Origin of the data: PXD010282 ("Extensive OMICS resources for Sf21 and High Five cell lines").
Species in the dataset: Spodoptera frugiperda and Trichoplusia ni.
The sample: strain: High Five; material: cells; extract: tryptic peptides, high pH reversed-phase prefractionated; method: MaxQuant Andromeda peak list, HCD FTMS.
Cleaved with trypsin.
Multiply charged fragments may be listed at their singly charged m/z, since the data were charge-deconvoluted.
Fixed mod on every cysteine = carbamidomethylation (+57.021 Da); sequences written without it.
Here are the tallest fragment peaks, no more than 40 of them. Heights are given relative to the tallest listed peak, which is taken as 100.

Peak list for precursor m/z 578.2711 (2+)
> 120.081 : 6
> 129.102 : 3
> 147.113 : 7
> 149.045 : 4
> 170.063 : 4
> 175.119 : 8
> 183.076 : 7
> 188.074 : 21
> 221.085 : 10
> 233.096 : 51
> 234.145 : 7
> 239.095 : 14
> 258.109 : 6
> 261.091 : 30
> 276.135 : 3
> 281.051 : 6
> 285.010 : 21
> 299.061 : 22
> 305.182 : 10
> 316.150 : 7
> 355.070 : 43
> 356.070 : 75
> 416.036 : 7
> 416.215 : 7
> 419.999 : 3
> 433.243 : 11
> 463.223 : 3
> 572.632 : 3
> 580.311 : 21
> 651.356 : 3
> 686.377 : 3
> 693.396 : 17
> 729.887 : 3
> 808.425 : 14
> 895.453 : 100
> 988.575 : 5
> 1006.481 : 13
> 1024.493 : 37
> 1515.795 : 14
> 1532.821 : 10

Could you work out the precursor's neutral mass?
1154.528 Da, i.e. (m/z − 1.00728) × 2.

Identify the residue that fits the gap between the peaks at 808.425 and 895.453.
The spacing comes out at 87.028. That corresponds to serine (S), residue mass 87.032.

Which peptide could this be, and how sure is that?
MESDLFQASK
Reliability: high, 99%
Lower-ranked matches: none

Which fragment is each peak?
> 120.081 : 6 imm. F
> 129.102 : 3 y1-H2O
> 147.113 : 7 y1
> 149.045 : 4 none
> 170.063 : 4 none
> 175.119 : 8 none
> 183.076 : 7 none
> 188.074 : 21 none
> 221.085 : 10 none
> 233.096 : 51 a2
> 234.145 : 7 y2
> 239.095 : 14 none
> 258.109 : 6 none
> 261.091 : 30 b2
> 276.135 : 3 internal FQ
> 281.051 : 6 none
> 285.010 : 21 none
> 299.061 : 22 none
> 305.182 : 10 y3
> 316.150 : 7 internal SDL
> 355.070 : 43 none
> 356.070 : 75 none
> 416.036 : 7 none
> 416.215 : 7 y4-NH3
> 419.999 : 3 none
> 433.243 : 11 y4
> 463.223 : 3 internal SDLF
> 572.632 : 3 none
> 580.311 : 21 y5
> 651.356 : 3 none
> 686.377 : 3 none
> 693.396 : 17 y6
> 729.887 : 3 none
> 808.425 : 14 y7
> 895.453 : 100 y8
> 988.575 : 5 none
> 1006.481 : 13 y9-H2O
> 1024.493 : 37 y9
> 1515.795 : 14 none
> 1532.821 : 10 none

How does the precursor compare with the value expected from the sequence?
The deviation from the calculated m/z of 578.2712 is -0.1 ppm.

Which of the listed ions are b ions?
b2.

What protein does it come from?
Uncharacterized protein LOC113504314 (LOC113504314, A0A7E5WNP7, Trichoplusia ni), residues 459 to 468.